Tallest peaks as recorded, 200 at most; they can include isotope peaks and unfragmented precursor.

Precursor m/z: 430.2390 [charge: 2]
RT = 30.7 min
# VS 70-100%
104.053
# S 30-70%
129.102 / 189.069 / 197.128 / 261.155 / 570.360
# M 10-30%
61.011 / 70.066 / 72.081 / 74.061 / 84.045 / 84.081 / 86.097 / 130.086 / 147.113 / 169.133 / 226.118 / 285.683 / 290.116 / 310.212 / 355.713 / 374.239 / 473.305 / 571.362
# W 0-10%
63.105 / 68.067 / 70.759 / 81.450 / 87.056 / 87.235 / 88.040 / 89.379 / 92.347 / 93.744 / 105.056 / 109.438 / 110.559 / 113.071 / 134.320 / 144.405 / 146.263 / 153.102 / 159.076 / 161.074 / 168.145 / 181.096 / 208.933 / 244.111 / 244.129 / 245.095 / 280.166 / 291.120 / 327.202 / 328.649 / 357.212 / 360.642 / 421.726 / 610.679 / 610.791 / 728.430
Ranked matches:
#1 MGTPVLNK | firm, 99%
Elemental formula: C37H66N10O11S
Theoretical neutral mass: 858.4633 Da
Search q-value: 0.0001
Protein: phosphoenolpyruvate carboxykinase (GTP) (LOC115570473, A0A671VR66)
Taxon: Sparus aurata
Observed mass: 858.463 Da
Ions assigned: 104.05 Imm-M; 570.36 y5; 189.07 b2; 129.10 y1-H2O; 261.16 y2; 197.13 internal PV; 84.08 Imm-K-NH3; 70.07 Imm-P; 374.24 y3; 285.68 y5²⁺; 74.06 Imm-T; 86.10 Imm-L/I; 290.12 b3; 169.13 internal PV-CO; 355.71 y7-H2O²⁺; 147.11 y1; 72.08 Imm-V; 310.21 internal PVL; 571.36 y5 M+1; 130.09 y1-NH3; 473.31 y4; 244.13 y2-NH3; 159.08 internal GT; 728.43 y7; 161.07 a2; 87.06 Imm-N; 327.20 y6-H2O²⁺; 291.12 b3 M+1; 357.21 y3-NH3; 421.73 prec-NH3²⁺; 105.06 Imm-M M+1

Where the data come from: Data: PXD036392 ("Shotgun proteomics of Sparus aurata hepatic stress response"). The sample derives from Sparus aurata. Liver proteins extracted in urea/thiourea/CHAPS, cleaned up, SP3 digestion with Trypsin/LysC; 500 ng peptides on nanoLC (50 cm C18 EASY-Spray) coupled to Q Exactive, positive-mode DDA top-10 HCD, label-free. Recorded for this sample: material: liver; trial: net handling; time: 45 days. Digestion protease: trypsin. The mass spectrometer was Q Exactive.